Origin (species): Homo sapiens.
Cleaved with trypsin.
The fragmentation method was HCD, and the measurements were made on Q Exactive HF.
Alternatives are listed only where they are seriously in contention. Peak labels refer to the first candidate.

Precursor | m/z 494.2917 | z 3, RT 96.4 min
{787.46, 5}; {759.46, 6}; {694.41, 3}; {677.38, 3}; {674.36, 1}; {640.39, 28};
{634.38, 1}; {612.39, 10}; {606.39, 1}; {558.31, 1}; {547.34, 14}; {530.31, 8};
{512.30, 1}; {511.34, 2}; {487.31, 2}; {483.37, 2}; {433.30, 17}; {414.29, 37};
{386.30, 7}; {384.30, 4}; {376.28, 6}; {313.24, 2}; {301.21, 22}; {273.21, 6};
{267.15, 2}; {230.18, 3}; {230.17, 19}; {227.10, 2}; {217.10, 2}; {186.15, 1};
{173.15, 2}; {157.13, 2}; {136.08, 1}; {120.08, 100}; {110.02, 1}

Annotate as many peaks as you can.
mz,ion
376.28,y1 +K(tmt)
433.30,y2 +G
547.34,y3 +N
694.41,y4 +F
301.21,b1 +(tmt)-A
414.29,b2 +L
511.34,b3 +P
640.39,b4 +E
787.46,b5 +F
530.31,y3-NH3
677.38,y4-NH3
273.21,a1
386.30,a2
612.39,a4
759.46,a5
227.10,int PE
120.08,immonium F
230.17,tag ion

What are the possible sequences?
(tmt)-ALPEFFNGK(tmt) (very high, 99%)

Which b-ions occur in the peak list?
b1, b2, b3, b4 and b5.